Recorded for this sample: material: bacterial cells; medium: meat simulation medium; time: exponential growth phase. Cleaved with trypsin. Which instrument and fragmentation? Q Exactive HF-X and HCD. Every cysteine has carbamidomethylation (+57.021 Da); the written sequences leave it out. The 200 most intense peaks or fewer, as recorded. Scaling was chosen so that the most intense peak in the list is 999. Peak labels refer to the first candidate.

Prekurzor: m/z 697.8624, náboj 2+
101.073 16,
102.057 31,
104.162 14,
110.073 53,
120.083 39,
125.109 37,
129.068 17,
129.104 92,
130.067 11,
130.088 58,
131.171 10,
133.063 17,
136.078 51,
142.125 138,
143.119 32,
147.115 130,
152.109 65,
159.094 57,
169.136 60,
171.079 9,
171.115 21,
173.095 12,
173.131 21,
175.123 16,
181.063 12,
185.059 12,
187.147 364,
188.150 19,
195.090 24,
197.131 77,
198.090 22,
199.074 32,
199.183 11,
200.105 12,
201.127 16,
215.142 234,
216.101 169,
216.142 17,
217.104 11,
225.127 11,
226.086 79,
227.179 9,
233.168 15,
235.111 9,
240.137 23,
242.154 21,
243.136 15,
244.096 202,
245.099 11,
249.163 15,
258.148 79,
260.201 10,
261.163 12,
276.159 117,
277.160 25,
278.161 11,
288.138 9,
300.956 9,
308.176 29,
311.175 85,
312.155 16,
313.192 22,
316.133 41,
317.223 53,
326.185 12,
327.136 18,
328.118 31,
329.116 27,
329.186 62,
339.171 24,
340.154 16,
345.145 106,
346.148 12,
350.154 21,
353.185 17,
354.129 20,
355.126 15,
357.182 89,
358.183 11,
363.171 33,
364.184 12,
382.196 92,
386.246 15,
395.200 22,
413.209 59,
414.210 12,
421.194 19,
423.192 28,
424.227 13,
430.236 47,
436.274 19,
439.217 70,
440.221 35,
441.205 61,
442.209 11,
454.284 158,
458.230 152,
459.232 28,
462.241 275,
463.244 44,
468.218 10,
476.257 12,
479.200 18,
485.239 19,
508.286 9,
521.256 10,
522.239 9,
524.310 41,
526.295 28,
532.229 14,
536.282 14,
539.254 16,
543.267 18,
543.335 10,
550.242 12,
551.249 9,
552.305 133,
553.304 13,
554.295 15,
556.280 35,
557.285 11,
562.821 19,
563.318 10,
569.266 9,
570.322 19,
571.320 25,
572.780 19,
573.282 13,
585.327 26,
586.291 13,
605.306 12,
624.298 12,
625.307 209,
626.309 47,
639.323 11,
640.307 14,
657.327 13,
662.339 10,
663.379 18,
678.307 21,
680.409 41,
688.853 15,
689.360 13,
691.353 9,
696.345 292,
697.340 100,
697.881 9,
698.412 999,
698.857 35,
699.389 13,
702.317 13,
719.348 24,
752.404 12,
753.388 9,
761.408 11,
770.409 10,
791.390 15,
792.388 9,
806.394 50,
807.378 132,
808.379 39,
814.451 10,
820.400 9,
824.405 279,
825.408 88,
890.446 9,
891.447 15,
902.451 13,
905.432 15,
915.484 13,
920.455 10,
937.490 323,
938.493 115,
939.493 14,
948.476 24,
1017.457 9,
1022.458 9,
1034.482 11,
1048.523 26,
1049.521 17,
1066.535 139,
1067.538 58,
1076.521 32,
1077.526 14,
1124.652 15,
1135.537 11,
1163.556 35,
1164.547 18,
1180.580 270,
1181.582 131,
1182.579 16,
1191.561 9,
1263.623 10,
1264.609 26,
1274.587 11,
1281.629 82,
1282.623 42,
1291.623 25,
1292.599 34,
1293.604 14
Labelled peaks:
Imm-Q: 101.07
Imm-E: 102.06
y(1)-H2O: 129.10
y(1)-NH3: 130.09
Imm-Y: 136.08
y(1): 147.12
Imm-W: 159.09
a(2): 187.15
a(2) isotope: 188.15
b(2)-H2O: 197.13
int(TN-H2O): 198.09
int(QA): 200.11
b(2): 215.14
int(TN): 216.10
int(TN) isotope: 217.10
int(EL-H2O): 225.13
int(NE-H2O): 226.09
int(AY): 235.11
int(LQ): 242.15
int(EL): 243.14
int(NE): 244.10
int(NE) isotope: 245.10
y(2)-H2O: 258.15
y(2): 276.16
y(2) isotope: 277.16
y(2) 2nd isotope: 278.16
int(WE-CO): 288.14
b(3)-H2O: 311.18
int(LQA): 313.19
int(WE): 316.13
int(TNE-H2O): 327.14
b(3): 329.19
int(NEL-H2O): 339.17
int(TNE): 345.15
int(TNE) isotope: 346.15
int(YW): 350.15
int(NEL): 357.18
int(NEL) isotope: 358.18
int(QAY): 363.17
int(AYW): 421.19
a(4): 430.24
b(4)-NH3: 441.21
b(4)-NH3 isotope: 442.21
b(4): 458.23
b(4) isotope: 459.23
y(3): 462.24
y(3) isotope: 463.24
int(LQAY): 476.26
int(YWE): 479.20
int(NELQ): 485.24
int(AYWE): 550.24
int(AYWE) isotope: 551.25
b(5)-NH3: 554.30
b(5): 571.32
y(4): 625.31
y(4) isotope: 626.31
prec-H2O++: 688.85
prec-H2O++ isotope: 689.36
b(7)-H2O: 752.40
b(7)-NH3: 753.39
b(7): 770.41
y(6)-H2O: 806.39
y(6)-NH3: 807.38
y(6)-NH3 isotope: 808.38
y(6): 824.41
y(6) isotope: 825.41
y(7)-NH3: 920.46
y(7): 937.49
y(7) isotope: 938.49
y(7) 2nd isotope: 939.49
y(8)-H2O: 1048.52
y(8)-H2O isotope: 1049.52
y(8): 1066.54
y(8) isotope: 1067.54
y(9)-NH3: 1163.56
y(9): 1180.58
y(9) isotope: 1181.58
y(9) 2nd isotope: 1182.58
y(10)-H2O: 1263.62
y(10)-NH3: 1264.61
y(10): 1281.63
y(10) isotope: 1282.62
Ranking: {"LTNELQAYWEK": "99%"}
Modified residues: none
Formula: C64H95N15O20
Calculated monoisotopic mass: 1393.6878 Da
Matched intensity: 57%
Order taken from the database: Q6-A7